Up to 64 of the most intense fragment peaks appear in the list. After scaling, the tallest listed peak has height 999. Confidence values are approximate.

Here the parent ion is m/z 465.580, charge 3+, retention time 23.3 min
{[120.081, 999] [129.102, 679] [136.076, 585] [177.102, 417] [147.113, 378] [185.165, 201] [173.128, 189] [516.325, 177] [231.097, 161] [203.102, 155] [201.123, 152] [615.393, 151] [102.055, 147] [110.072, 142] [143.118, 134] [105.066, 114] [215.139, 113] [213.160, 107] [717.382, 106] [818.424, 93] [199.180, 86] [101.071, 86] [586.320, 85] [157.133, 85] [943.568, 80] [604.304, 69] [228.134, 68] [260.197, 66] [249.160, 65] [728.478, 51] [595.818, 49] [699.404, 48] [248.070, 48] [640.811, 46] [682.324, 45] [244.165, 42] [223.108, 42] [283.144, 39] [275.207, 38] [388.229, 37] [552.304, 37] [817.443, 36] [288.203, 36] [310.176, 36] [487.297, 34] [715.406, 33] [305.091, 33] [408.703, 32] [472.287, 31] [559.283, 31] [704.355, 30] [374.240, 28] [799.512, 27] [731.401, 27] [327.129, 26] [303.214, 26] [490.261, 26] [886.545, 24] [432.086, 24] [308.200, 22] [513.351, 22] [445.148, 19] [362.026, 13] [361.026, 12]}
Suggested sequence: GFSC(+57.02)GSAIVGGVRK
Certainty: 0.99
PTMs: carbamidomethylation on C4
Calculated mass: 1393.7136 Da
Intensity explained: 45%
Cleavages seen: 10 of 13
Protein: Keratin 4 (KRT4, A0A452G800)
Taxon: Capra hircus
Measured neutral mass: 1393.718 Da
Order not shown by the fragments: G1-F2, G10-V12
Identified fragments: imm F (120.081), y1-H2O (129.102), y1 (147.113), a2 (177.102), y2 (303.214), int(SC(+57.02)G) (305.091), y6 2+ (308.200), y10 2+ (472.287), y5 (516.325), y11 2+ (552.304), y12 2+ (595.818), y6 (615.393), y7 (728.478), y8 (799.512), y9 (886.545), y10 (943.568)

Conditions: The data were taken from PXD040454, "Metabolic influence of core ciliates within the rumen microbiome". In terms of species, the sample is from Capra hircus. Recorded for this sample: material: rumen fluid. The proteins were cleaved with trypsin. MS used: Q Exactive HF.